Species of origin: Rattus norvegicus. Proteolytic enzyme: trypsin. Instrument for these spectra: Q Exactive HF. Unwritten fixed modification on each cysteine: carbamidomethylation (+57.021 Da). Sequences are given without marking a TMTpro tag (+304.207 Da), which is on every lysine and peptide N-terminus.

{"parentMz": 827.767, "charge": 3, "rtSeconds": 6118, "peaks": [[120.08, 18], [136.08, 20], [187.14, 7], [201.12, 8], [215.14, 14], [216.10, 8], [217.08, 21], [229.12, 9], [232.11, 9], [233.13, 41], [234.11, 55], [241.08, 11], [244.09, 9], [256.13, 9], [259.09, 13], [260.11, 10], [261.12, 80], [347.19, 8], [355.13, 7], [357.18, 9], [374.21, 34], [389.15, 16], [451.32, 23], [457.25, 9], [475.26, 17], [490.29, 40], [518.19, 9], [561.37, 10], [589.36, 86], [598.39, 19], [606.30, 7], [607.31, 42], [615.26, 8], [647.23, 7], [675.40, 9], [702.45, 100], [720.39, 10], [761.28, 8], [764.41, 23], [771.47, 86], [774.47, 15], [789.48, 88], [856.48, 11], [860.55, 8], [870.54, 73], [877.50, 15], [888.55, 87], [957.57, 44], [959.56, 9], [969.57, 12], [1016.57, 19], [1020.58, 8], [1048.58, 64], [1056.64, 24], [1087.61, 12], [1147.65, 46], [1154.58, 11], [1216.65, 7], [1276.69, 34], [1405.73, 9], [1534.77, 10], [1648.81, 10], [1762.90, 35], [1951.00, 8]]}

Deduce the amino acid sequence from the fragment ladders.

With a charge of 3+, the precursor at m/z 827.767 amounts to 2480.279 Da as a neutral molecule.

y ladder, starting at 19.018 for water plus a proton, read from the C-terminus:
y2 234.11: +215.09 = possibly N + T, or Q + S
y3 347.19: +113.08 = L/I
y5 607.31: +260.12 = possibly L/I + M(+15.99), or P + Y
y6 720.39: +113.08 = L/I
From the end of the y ladder to the whole peptide (MH+): 1760.90 = a stretch of undetermined residues

For the b series, read from the N-terminus and start from a proton (1.007):
b2 490.29: +489.28 = possibly A + N, or G + Q, after taking off the terminal +304.21
b3 589.36: +99.07 = V
b4 702.45: +113.09 = L/I
b5 789.48: +87.03 = S
b6 888.55: +99.07 = V
b7 1048.58: +160.03 = C(+57.02)
b8 1147.65: +99.07 = V
b9 1276.69: +129.04 = E
b10 1405.73: +129.04 = E
b11 1534.77: +129.04 = E
b12 1648.81: +114.04 = N

b 1648.81 plus y 720.39 differs from the neutral mass plus two protons by 113.09 = L/I

These steps get as far as <489.28>VLSVCVEEENLL<260.12>L<215.09>, leaving the gaps open. L stands for leucine or isoleucine, which have the same mass.

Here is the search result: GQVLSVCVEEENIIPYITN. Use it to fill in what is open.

489.28 = [TMTpro]-GQ (calculated 489.287)
260.12 = PY (calculated 260.116)
215.09 = TN (calculated 215.091)
Its calculated mass is 2480.279 Da, and the precursor gives 2480.279.

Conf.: high
Assigned peaks: {"702.45": "b4", "789.48": "b5", "888.55": "b6", "589.36": "b3", "771.47": "b5-H2O", "261.12": "int. PY", "870.54": "b6-H2O", "1048.58": "b7", "234.11": "y2", "1147.65": "b8", "607.31": "y5", "233.13": "int. PY-CO", "490.29": "b2", "1276.69": "b9", "374.21": "int. IPY", "217.08": "y2-NH3", "136.08": "immonium Y", "475.26": "int. PYIT", "389.15": "int. CVE", "215.14": "int. IT", "259.09": "int. EE", "241.08": "int. EE-H2O", "720.39": "y6", "260.11": "int. VC", "1534.77": "b11", "1648.81": "b12", "561.37": "a3", "1405.73": "b10", "357.18": "int. ENI", "232.11": "int. VC-CO", "518.19": "int. CVEE", "244.09": "int. EN", "229.12": "int. VE", "1020.58": "a7", "860.55": "a6", "216.10": "y2-H2O", "347.19": "y3", "201.12": "int. LS", "187.14": "int. IT-CO"}